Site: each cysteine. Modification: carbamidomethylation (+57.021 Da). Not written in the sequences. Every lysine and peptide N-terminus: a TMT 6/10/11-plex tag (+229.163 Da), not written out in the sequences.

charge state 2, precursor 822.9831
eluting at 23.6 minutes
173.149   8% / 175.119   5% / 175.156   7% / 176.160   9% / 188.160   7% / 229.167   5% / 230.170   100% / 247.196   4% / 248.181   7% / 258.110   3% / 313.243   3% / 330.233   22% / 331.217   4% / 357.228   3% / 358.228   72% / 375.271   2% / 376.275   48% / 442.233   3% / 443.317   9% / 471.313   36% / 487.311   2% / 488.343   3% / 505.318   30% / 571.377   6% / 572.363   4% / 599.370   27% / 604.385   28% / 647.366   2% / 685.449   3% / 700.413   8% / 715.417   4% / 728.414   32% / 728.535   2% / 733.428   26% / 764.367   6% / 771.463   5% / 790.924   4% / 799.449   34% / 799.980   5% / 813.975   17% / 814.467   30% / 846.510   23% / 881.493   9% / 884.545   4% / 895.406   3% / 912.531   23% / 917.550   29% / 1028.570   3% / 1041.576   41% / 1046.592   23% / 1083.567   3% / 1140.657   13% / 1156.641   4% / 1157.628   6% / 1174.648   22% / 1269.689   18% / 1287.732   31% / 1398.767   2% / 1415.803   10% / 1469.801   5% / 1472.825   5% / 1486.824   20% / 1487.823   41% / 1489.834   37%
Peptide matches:
- QLQEALEVEK	confident, 99%
Mods: only the fixed ones
Molecular formula: C67[13C]8H127N15[15N]2O23
Monoisotopic mass: 1643.9500 Da
Precursor error: +1.0 ppm
Matched intensity: 75%
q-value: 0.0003
Protein match: Switch-associated protein 70 (SWAP70, Q5F4B2)
Position in protein: 428-437
Protein's organism: Gallus gallus
Observed mass: 1643.952 Da
Peak identities: [(230.17, "intact tag"), (258.11, "internal QE"), (330.23, "a1"), (358.23, "b1"), (376.28, "y1"), (443.32, "a2"), (471.31, "b2"), (487.31, "y2-18"), (505.32, "y2"), (571.38, "a3"), (599.37, "b3"), (604.39, "y3"), (700.41, "a4"), (715.42, "y4-18"), (728.41, "b4"), (733.43, "y4"), (799.45, "b5"), (813.98, "prec-18(2+)"), (814.47, "prec-17(2+)"), (846.51, "y5"), (912.53, "b6"), (917.55, "y6"), (1041.58, "b7"), (1046.59, "y7"), (1156.64, "y8-18"), (1157.63, "y8-17"), (1174.65, "y8"), (1269.69, "b9"), (1287.73, "y9")]

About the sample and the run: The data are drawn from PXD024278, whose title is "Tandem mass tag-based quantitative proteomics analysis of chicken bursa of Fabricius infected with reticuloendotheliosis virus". The biological material was derived from Gallus gallus. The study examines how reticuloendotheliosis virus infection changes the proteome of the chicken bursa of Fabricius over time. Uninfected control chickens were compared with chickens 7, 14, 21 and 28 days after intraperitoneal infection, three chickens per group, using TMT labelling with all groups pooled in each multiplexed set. Conditions of this sample: strain: specific-pathogen-free chicken; material: bursa of Fabricius; fraction: 5. The proteins underwent trypsin digestion. The peptide ions were fragmented by HCD; the mass spectrometer was Q Exactive Plus.